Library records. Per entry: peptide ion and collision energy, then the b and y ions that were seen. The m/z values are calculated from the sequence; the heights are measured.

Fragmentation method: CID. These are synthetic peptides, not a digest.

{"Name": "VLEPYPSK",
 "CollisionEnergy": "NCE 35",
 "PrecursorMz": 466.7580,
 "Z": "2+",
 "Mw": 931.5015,
 "mzs": [213.160, 331.198, 342.202, 360.682, 417.224, 494.261, 591.314, 602.318, 720.356, 833.440],
 "intensities": [549, 100, 310, 40, 40, 10, 919, 30, 999, 60],
 "ion": ["b2", "y3", "b3", "y6²⁺", "y7²⁺", "y4", "y5", "b5", "y6", "y7"]}

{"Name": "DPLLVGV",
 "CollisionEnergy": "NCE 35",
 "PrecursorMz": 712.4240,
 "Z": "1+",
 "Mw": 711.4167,
 "mzs": [326.171, 387.260, 439.255, 538.324, 595.345],
 "intensities": [240, 20, 450, 999, 300],
 "ion": ["b3", "y4", "b4", "b5", "b6"]}

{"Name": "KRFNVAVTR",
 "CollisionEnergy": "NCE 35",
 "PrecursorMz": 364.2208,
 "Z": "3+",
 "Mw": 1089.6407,
 "mzs": [143.105, 175.119, 188.121, 223.640, 273.661, 276.167, 285.203, 323.195, 330.195, 358.714, 375.235, 403.730, 408.248, 432.272, 446.272, 458.772, 481.780, 545.341, 546.315, 645.383],
 "intensities": [50, 130, 40, 60, 40, 280, 30, 170, 20, 519, 999, 20, 60, 20, 769, 50, 120, 50, 40, 10],
 "ion": ["b2²⁺", "y1", "y3²⁺", "y4²⁺", "b4²⁺", "y2", "b2", "b5²⁺", "y6²⁺", "b6²⁺", "y3", "y7²⁺", "b7²⁺", "b3", "y4", "b8²⁺", "y8²⁺", "y5", "b4", "b5"]}

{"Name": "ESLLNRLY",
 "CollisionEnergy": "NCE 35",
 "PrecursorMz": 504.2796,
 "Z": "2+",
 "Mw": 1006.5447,
 "mzs": [182.081, 217.082, 283.158, 295.165, 330.166, 339.700, 357.201, 396.242, 413.743, 439.758, 443.250, 451.266, 557.293, 565.309, 678.393, 713.394, 791.477, 826.478],
 "intensities": [999, 30, 10, 250, 90, 60, 70, 160, 779, 30, 80, 470, 50, 889, 360, 120, 150, 410],
 "ion": ["y1", "b2", "y4²⁺", "y2", "b3", "y5²⁺", "b6²⁺", "y6²⁺", "b7²⁺", "y7²⁺", "b4", "y3", "b5", "y4", "y5", "b6", "y6", "b7"]}